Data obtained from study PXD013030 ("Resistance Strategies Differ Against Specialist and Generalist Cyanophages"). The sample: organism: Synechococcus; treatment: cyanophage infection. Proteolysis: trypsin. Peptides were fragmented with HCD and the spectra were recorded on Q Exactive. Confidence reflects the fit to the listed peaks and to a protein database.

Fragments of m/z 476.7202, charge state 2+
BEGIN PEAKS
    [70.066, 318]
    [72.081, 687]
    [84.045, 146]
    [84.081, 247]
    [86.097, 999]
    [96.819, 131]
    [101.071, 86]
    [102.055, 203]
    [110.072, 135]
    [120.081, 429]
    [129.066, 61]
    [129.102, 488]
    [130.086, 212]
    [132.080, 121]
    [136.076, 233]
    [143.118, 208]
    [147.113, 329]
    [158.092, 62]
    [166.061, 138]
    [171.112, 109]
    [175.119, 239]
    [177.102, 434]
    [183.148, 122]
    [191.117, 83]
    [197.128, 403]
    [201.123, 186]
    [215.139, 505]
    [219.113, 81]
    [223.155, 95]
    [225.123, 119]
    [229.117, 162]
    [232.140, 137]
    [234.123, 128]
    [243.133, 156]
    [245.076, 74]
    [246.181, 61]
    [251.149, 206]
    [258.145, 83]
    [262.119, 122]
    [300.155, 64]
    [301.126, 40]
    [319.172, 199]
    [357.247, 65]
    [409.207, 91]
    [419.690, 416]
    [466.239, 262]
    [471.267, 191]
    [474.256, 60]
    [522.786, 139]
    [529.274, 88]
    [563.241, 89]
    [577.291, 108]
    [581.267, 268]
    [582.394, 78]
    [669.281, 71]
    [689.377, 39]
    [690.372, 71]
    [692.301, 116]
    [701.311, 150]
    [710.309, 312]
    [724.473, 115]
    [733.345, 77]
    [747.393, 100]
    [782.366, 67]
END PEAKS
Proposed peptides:
#1 EIEDFSGR (prob. 0.99)
PTMs: none; Monoisotopic mass: 951.4298 Da; Intensity explained: 35%; Bond coverage: 6 of 7; Neutral mass: 951.426 Da
What each peak is: 175.119 y1, 232.140 y2, 319.172 y3, 466.239 y4, 581.267 y5, 710.309 y6, 243.133 b2, 158.092 y1-NH3, 692.301 y6-H2O, 225.123 b2-H2O, 102.055 a1, 215.139 a2, 84.045 E-H2O immonium, 86.097 L/I immonium, 120.081 F immonium